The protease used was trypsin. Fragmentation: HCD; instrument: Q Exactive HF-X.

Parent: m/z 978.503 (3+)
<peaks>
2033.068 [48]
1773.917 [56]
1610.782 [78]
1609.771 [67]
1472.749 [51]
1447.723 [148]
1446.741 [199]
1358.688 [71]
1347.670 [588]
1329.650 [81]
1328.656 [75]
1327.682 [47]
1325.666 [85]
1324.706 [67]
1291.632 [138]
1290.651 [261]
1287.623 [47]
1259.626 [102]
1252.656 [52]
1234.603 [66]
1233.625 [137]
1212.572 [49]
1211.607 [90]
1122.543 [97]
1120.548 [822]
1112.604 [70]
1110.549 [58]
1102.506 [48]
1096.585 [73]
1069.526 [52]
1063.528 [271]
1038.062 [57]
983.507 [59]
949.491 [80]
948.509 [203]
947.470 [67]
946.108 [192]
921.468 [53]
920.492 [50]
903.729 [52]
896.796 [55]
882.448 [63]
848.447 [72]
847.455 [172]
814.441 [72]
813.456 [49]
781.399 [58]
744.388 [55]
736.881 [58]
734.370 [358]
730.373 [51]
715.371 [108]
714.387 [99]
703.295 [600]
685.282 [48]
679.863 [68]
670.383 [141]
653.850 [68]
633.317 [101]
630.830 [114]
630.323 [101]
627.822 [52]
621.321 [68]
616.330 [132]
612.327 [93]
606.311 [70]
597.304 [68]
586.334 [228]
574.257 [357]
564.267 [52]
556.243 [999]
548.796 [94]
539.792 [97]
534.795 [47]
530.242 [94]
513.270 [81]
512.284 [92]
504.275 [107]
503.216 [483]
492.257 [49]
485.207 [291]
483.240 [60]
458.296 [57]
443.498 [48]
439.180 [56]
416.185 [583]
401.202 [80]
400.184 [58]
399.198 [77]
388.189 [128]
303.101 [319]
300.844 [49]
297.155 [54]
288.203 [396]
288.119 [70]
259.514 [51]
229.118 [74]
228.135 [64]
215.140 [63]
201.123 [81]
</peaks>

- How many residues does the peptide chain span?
  It contains 27 residues.

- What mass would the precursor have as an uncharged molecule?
  2932.487 Da = 3 × (m/z − 1.00728).

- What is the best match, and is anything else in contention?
  LDPPEDKTITTLYVGGLGDTITETDLR, near certain, 99%

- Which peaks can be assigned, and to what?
  y2 (288.20), y4 (504.28), y5 (633.32), y6 (734.37), y7 (847.46), y8 (948.51), y9 (1063.53), y10 (1120.55), y11 (1233.63), y12 (1290.65), y13 (1347.67), y14 (1446.74), b2 (229.12), b10 (1110.55), b11 (1211.61), b11++ (606.31), b12 (1324.71), b13++ (744.39), y13-H2O (1329.65), y14-NH3++ (715.37), b11-H2O++ (597.30), b12-H2O++ (653.85), a2 (201.12), int. GGL (228.14), int. DPPE (439.18)

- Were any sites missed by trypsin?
  Number missed: 1, directly after K7.

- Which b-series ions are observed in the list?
  b2, b10, b11, b12 and b13.

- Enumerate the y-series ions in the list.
  y2, y4, y5, y6, y7, y8, y9, y10, y11, y12, y13 and y14.